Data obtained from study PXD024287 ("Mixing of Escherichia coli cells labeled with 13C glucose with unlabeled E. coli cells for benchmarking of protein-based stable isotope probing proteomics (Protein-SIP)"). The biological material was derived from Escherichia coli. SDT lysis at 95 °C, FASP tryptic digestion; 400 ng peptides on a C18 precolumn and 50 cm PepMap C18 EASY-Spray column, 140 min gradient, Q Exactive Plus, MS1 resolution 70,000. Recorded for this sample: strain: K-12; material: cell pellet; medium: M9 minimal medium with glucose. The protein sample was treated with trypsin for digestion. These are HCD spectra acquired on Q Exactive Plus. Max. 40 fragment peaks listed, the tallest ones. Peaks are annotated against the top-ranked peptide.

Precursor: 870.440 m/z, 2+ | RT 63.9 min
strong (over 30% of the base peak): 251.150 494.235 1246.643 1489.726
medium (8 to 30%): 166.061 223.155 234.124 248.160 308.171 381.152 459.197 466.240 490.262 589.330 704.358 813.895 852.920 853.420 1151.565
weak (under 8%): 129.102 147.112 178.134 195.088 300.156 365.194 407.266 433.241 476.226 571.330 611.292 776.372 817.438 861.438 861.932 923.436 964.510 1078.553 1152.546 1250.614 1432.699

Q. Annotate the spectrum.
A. y1-H2O 129.102; y1 147.112; internal HG 195.088; a2 223.155; y2 248.160; b2 251.150; b3 308.171; b4 365.194; internal HGGE 381.152; y5 433.241; a5 466.240; b5-H2O 476.226; y6 490.262; b5 494.235; y7 589.330; y8 704.358; b8 776.372; y17(2+) 813.895; y9 817.438; precursor-H2O(2+) 861.438; precursor-NH3(2+) 861.932; b9 923.436; y10 964.510; y11 1078.553; y13 1246.643; b12 1250.614; y15 1432.699; y16 1489.726

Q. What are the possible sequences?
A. LHGGEPANFLDVGGGATK - 0.99

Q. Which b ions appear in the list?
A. b2, b3, b4, b5, b8, b9 and b12.

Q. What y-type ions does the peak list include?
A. y1, y2, y5, y6, y7, y8, y9, y10, y11, y13, y15, y16 and y17.

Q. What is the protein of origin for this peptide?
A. Succinate--CoA ligase [ADP-forming] subunit beta (sucC, P0A838), residues 278 to 295.

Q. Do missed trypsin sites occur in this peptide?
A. The peptide contains none.